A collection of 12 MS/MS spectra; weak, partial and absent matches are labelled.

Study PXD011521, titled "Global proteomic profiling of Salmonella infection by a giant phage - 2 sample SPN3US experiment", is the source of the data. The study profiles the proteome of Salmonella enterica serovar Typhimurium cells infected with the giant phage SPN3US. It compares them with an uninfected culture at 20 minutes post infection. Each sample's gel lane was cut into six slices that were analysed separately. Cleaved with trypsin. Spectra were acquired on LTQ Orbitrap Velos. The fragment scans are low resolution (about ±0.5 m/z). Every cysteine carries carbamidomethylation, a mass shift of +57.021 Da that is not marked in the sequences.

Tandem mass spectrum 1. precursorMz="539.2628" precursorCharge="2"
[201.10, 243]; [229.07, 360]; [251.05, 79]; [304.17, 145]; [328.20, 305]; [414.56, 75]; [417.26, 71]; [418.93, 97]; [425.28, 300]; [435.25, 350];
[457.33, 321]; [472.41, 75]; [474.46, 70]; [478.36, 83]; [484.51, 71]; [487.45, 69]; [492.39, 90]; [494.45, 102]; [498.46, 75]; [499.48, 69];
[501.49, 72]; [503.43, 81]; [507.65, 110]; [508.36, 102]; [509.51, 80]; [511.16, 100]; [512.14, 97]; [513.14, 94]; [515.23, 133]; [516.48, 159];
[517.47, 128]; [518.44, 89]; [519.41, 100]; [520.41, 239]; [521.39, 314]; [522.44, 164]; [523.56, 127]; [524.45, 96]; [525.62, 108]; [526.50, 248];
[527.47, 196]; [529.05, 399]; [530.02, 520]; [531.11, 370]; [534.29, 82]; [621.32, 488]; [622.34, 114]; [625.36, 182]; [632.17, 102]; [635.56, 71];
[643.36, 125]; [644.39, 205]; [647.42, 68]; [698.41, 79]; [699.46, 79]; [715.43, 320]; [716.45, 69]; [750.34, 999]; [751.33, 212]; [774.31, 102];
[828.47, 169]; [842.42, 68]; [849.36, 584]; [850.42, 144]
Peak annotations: a2 201.10 | b2 229.07 | y2 304.17 | b3 328.20 | y3-H2O 417.26 | y7^2+ 425.28 | y3 435.25 | b4 457.33 | precursor-H2O^2+ 530.02 | y4 534.29 | y5 621.32 | y5 isotope 622.34 | b6-H2O 625.36 | b6 643.36 | y6 750.34 | y6 isotope 751.33 | b7 774.31 | y7 849.36 | y7 isotope 850.42
Best match: DLVESVMQ[Deamidated]R
Certainty: firm, 99%
Cleavages seen: 6 of 8 | Precursor neutral mass: 1076.511 Da

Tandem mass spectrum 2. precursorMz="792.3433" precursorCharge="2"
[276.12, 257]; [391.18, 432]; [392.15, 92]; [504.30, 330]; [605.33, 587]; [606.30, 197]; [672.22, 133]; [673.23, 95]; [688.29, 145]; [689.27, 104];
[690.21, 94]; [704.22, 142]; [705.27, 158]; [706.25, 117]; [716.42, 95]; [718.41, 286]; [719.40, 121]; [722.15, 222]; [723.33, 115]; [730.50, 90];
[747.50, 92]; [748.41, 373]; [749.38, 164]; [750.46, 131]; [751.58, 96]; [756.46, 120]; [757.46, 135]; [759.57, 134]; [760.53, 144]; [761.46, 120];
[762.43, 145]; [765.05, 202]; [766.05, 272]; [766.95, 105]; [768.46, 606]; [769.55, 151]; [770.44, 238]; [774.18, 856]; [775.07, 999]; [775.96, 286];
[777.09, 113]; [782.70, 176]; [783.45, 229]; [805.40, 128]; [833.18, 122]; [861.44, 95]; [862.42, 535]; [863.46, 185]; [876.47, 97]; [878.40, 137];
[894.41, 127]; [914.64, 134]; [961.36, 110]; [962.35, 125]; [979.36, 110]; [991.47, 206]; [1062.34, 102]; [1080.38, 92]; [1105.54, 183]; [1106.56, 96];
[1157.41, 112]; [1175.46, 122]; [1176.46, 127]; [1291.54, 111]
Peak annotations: y2 276.12 | y3 391.18 | y3 isotope 392.15 | y4 504.30 | y5 605.33 | y5 isotope 606.30 | b6-H2O 704.22 | b6-NH3 705.27 | y6 718.41 | y6 isotope 719.40 | b6 722.15 | b6 isotope 723.33 | precursor-H2O^2+ 783.45 | y7 805.40 | y8 862.42 | y8 isotope 863.46 | b9-H2O 961.36 | b9-NH3 962.35 | b9 979.36 | y9 991.47 | b10-H2O 1062.34 | b10 1080.38 | y10 1105.54 | y10 isotope 1106.56 | b11-H2O 1175.46 | b11-NH3 or y11 1176.46 | y12 1291.54
Best match: EM[Dioxidation]DANEGSLTLDTR
Certainty: good, 85%
Cleavages seen: 10 of 13 | Precursor neutral mass: 1582.672 Da

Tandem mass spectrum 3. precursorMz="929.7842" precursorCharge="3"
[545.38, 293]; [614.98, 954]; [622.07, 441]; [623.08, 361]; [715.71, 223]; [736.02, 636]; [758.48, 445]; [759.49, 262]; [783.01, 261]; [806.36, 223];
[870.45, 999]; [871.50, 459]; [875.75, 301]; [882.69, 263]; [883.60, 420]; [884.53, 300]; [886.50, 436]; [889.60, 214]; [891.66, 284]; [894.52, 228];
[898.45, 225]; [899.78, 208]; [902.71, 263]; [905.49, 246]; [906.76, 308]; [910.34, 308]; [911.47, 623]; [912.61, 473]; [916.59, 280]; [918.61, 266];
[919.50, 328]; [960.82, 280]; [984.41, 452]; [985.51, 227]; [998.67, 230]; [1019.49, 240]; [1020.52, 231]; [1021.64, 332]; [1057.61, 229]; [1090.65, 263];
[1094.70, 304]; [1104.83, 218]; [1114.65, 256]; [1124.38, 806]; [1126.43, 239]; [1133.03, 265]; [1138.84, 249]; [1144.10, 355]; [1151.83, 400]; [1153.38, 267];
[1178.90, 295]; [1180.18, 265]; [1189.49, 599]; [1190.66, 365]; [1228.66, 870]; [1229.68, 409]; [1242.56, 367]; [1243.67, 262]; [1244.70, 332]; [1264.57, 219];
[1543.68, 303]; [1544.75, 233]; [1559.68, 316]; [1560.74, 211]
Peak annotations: nothing assigned
Best match: no reliable match
Precursor neutral mass: 2786.331 Da

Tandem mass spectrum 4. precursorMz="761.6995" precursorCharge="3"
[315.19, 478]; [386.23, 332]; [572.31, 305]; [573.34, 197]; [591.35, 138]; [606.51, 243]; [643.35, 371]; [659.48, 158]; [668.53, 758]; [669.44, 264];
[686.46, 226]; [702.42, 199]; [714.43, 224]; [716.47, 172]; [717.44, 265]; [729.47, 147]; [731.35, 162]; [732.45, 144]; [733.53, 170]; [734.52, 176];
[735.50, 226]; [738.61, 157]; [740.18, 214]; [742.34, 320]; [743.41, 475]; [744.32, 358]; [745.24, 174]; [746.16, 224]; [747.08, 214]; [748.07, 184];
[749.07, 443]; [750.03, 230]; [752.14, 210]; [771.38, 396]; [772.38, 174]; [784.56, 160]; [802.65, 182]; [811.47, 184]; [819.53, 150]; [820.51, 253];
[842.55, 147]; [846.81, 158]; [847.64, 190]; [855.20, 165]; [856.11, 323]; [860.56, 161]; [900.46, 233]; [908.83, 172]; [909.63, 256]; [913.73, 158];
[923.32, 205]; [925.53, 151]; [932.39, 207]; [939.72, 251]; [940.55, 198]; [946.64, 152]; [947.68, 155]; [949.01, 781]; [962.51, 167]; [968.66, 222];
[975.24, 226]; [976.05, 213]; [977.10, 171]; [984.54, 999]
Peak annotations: y3 315.19 | y4 386.23 | y6 572.31 | b7 686.46 | b17^2+ 856.11 | y19^2+ 947.68 | b19^2+ 949.01 | b20^2+ 984.54
Best match: TETGALIM[Oxidation]IFDSADGATDAAPAK picked at isotope +1
Certainty: good, 90%
Cleavages seen: 5 of 22 | Precursor neutral mass: 2282.077 Da (M+1 peak)

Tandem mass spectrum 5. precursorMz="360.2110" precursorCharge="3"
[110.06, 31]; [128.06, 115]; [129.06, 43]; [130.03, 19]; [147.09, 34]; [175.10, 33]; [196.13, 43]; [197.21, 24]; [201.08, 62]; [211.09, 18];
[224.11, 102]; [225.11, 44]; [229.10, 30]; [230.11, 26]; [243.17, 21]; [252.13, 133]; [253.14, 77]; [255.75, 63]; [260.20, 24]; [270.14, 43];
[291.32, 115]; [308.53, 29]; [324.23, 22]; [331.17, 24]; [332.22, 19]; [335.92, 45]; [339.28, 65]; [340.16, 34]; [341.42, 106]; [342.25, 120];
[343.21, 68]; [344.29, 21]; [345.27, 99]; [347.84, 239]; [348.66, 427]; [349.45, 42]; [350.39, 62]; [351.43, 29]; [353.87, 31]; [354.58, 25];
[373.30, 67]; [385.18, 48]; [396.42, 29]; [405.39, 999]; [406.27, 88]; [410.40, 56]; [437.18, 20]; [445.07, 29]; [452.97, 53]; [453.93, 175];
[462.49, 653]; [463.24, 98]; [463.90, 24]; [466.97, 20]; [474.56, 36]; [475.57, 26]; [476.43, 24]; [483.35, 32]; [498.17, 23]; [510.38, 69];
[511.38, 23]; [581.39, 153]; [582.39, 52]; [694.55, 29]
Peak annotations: H immonium 110.06 | a1 128.06 | y1 147.09 | b2-H2O 252.13 | y2 260.20 | b2 270.14 | y5^2+ 291.32 | y6^2+ 347.84 | y3 373.30 | b3 385.18 | y7^2+ 405.39 | y8^2+ 462.49 | b4 498.17 | y4 510.38 | y4 isotope 511.38 | y5 581.39 | y5 isotope 582.39 | y6 694.55
Best match: [Acetyl]-LNDIAHLLK
Certainty: fair, 80%
Precursor neutral mass: 1077.611 Da

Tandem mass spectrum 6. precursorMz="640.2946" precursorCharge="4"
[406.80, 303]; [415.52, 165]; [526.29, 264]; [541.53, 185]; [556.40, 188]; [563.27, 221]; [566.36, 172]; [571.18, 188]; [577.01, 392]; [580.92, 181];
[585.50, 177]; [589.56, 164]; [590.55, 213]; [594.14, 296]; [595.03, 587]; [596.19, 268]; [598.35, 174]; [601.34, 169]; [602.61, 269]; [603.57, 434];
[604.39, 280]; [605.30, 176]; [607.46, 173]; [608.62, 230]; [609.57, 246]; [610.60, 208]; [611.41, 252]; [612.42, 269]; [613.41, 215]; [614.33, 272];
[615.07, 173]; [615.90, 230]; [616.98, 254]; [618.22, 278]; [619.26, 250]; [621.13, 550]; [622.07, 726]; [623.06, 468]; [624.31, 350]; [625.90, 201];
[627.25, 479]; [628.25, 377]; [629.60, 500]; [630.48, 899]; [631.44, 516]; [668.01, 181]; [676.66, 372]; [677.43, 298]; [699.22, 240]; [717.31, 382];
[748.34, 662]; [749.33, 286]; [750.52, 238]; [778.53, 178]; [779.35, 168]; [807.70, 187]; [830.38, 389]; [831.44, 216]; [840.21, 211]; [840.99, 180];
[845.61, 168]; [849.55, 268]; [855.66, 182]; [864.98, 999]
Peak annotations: y5 563.27 | y13^2+ 676.66 | b6 717.31 | y7 748.34 | y7 isotope 749.33 | y16^2+ 807.70 | b7 830.38 | b7 isotope 831.44 | b16^2+ 849.55 | y17^2+ 864.98
Best match: VHYDTTLN[Deamidated]GGFATTM[Oxidation]ALNADATEK
Certainty: fair, 65%
Precursor neutral mass: 2557.149 Da

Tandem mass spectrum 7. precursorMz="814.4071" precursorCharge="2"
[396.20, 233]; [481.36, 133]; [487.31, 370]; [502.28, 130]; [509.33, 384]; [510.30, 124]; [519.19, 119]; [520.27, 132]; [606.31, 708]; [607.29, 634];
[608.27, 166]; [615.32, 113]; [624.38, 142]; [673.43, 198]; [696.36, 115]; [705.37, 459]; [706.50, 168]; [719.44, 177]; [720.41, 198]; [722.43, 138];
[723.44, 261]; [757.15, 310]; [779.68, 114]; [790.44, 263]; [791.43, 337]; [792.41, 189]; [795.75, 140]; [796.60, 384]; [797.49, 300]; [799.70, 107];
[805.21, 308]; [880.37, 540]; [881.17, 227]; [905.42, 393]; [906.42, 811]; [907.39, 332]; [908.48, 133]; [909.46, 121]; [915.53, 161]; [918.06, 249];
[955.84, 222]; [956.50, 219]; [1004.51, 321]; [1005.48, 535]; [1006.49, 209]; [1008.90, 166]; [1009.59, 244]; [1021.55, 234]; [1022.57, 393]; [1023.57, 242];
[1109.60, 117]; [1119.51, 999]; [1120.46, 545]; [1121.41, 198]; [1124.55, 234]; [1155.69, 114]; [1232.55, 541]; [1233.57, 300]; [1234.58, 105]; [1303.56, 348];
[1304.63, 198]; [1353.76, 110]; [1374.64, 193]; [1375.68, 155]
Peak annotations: b5 396.20 | a6 481.36 | y4-NH3 502.28 | b6 509.33 | b6 isotope 510.30 | y4 519.19 | y5 606.31 | b7 624.38 | b8-H2O 705.37 | b8-H2O isotope 706.50 | y6 719.44 | b8 723.44 | y7 790.44 | precursor-H2O^2+ 805.21 | y8 905.42 | y9 1004.51 | b11 1022.57 | b11 isotope 1023.57 | b12 1109.60 | y10 1119.51 | y10 isotope 1120.46 | y11 1232.55 | y11 isotope 1233.57 | y12 1303.56 | y12 isotope 1304.63 | b14 1353.76 | y13 1374.64 | y13 isotope 1375.68
Best match: GPVAALN[Deamidated]VDALSEDQK
Certainty: firm, 98%
Cleavages seen: 11 of 15 | Precursor neutral mass: 1626.800 Da

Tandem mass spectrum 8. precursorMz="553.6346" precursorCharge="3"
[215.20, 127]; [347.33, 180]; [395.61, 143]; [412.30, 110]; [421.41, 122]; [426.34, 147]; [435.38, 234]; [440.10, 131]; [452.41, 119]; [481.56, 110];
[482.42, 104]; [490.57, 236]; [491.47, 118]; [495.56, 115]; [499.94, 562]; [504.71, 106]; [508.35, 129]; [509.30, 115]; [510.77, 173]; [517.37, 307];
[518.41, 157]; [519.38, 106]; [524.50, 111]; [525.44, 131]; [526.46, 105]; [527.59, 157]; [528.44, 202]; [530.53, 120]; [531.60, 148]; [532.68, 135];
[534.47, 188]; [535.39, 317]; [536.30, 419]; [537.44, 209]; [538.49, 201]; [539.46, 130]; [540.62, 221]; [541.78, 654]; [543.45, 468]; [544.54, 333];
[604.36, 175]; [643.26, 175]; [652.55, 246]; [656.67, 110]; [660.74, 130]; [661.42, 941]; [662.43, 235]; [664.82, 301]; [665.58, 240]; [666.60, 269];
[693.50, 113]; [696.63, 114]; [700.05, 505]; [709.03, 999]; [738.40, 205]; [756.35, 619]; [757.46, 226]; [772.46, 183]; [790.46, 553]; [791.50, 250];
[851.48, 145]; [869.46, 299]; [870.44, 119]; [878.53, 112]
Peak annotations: a2 215.20 | y3 347.33 | b7^2+ or y12^3+ 435.38 | y9^2+ 452.41 | b8^2+ 499.94 | y5 517.37 | b9^2+ 528.44 | y6 604.36 | y12^2+ 652.55 | y7 661.42 | y7 isotope 662.43 | y13^2+ 709.03 | b6-H2O 738.40 | b6 756.35 | b6 isotope 757.46 | y8 790.46 | y8 isotope 791.50 | b7-H2O 851.48 | b7 869.46 | b7 isotope 870.44
Best match: [Acetyl]-SLLRDEIEGSGILSK
Certainty: fair, 75%
Precursor neutral mass: 1657.882 Da

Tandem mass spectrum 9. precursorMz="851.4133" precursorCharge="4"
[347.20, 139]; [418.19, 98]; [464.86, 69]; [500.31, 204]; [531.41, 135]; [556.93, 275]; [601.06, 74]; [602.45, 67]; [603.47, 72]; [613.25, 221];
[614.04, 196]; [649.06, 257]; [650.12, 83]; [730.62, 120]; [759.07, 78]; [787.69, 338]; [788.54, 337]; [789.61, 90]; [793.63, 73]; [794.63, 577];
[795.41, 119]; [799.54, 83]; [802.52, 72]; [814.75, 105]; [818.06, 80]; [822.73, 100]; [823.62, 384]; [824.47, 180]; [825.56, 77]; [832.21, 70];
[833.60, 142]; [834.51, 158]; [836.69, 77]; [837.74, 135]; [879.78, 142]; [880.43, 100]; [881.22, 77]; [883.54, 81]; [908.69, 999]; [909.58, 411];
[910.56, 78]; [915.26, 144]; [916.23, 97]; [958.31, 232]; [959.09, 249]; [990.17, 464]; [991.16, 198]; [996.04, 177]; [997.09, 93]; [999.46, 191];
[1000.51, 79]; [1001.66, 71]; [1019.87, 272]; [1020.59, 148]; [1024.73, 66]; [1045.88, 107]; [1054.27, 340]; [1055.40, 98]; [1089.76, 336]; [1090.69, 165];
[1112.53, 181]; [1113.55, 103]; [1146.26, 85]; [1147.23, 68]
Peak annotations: y3 347.20 | y4 418.19 | b8^2+ 464.86 | b4 500.31 | y5 531.41 | b10^2+ 556.93 | y11^2+ 601.06 | y6 602.45 | b12^2+ 649.06 | y7 or y13^2+ 730.62 | y8 787.69 | b14^2+ 794.63 | b7 799.54 | y15^2+ 823.62 | b16^2+ or y16^2+ 879.78 | y9-NH3 883.54 | y17^2+ 908.69 | b17^2+ 915.26 | y18^2+ 990.17 | b27^3+ 996.04 | b9 999.46 | b9 isotope 1000.51 | y19^2+ 1054.27 | y20^2+ 1089.76 | b10 1112.53 | b10 isotope 1113.55 | y21^2+ 1146.26
Best match: [Formyl]-AEDREAVEALLAQYGLADCVHYLGQALAGDR
Certainty: tentative, 60%
Precursor neutral mass: 3401.624 Da

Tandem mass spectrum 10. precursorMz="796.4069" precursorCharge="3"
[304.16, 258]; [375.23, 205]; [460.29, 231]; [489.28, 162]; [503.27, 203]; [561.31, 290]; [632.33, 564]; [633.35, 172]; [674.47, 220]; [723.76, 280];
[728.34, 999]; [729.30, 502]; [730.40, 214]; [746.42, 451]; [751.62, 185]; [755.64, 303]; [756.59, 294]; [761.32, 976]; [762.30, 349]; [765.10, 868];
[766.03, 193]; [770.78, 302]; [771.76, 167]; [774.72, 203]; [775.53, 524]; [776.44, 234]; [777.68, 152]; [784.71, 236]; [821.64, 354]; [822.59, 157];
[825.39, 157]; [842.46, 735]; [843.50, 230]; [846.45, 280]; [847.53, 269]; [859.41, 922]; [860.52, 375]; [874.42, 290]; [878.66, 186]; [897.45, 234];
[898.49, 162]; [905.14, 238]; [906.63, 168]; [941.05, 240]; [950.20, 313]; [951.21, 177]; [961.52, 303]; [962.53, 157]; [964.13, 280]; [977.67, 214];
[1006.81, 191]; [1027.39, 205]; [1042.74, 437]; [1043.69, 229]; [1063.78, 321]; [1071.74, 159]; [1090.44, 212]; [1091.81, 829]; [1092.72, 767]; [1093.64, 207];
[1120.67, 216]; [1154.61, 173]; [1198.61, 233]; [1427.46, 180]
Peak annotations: y2 304.16 | y3 375.23 | b4 489.28 | y4 503.27 | y5 632.33 | b7-H2O 728.34 | b7-H2O isotope 729.30 | b7 746.42 | y6 761.32 | y6 isotope 762.30 | y13^2+ 765.10 | y14^2+ 821.64 | b8-NH3 842.46 | b8-NH3 isotope 843.50 | b8 859.41 | b8 isotope 860.52 | y7 874.42 | b16^2+ 878.66 | y16-H2O^2+ 897.45 | y16^2+ 906.63 | y17-H2O^2+ 941.05 | y17^2+ 950.20 | y8 961.52 | y8 isotope 962.53 | b19^2+ 1042.74 | y19^2+ 1063.78 | y9 1090.44 | b11 1198.61
Best match: NFNLSGLLPE[Methyl]VVESIEEQAER
Certainty: good, 85%
Cleavages seen: 14 of 20 | Precursor neutral mass: 2386.199 Da

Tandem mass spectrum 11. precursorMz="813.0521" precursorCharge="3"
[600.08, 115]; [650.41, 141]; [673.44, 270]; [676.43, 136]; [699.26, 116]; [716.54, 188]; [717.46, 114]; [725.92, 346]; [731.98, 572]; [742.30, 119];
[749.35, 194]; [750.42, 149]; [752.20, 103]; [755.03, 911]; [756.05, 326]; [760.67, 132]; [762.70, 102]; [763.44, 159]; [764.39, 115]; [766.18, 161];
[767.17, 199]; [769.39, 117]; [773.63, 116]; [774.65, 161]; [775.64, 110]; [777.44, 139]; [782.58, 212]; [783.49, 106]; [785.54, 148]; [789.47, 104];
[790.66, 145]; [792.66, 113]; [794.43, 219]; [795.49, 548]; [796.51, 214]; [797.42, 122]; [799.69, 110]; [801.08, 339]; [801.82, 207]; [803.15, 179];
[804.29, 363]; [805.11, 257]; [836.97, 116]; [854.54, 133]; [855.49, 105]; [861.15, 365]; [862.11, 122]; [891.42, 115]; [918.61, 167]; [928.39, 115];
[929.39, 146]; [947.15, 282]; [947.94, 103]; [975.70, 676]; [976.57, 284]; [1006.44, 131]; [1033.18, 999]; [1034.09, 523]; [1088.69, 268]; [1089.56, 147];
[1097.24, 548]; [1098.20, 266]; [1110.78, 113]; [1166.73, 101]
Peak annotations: y11^2+ 600.08 | y12^2+ 673.44 | y6 676.43 | b7-H2O 699.26 | y20^3+ 731.98 | y13^2+ 755.03 | y7 763.44 | y14^2+ 804.29 | y15^2+ 861.15 | y16^2+ 918.61 | b9 929.39 | y17^2+ 947.15 | y18^2+ 975.70 | y19^2+ 1033.18 | y20^2+ 1097.24
Best match: N[Deamidated]EQDGGDLVYFQGHISPGIYAR
Certainty: tentative, 60%
Also possible: NEQ[Deamidated]DGGDLVYFQGHISPGIYAR, speculative, 20%; NEQDGGDLVYFQGHISPGIYAR picked at isotope +1, speculative, 10%
Precursor neutral mass: 2436.134 Da

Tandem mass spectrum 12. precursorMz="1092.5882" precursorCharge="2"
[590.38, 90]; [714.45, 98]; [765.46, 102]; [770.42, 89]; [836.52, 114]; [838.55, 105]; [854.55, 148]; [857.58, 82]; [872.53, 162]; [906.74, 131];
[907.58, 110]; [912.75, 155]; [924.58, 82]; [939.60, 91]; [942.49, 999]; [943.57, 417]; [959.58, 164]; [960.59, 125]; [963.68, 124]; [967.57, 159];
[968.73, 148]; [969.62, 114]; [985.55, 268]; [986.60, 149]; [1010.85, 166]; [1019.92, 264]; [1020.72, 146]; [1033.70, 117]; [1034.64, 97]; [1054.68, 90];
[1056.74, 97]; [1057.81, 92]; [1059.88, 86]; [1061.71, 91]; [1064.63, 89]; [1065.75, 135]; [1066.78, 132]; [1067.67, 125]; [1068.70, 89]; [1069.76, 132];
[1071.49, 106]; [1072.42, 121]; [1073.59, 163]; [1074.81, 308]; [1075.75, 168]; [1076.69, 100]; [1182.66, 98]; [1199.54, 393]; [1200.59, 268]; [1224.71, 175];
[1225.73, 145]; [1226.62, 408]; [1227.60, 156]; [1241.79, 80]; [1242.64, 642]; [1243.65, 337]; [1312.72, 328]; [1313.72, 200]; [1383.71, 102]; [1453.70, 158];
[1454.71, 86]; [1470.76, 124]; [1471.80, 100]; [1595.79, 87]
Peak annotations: y6 590.38 | b7 714.45 | b9-H2O 854.55 | b9 872.53 | y10 942.49 | y10 isotope 943.57 | b10-H2O 967.57 | b10 985.55 | b10 isotope 986.60 | y12 1199.54 | y12 isotope 1200.59 | b12-H2O 1224.71 | b12-H2O isotope 1225.73 | b12 1242.64 | b12 isotope 1243.65 | y13 1312.72 | y13 isotope 1313.72 | y14 1383.71 | y15 1470.76 | y15 isotope 1471.80
Best match: IVDTLTASALNE[Methyl]PAALSAALTQ
Certainty: speculative, 35%
Precursor neutral mass: 2183.162 Da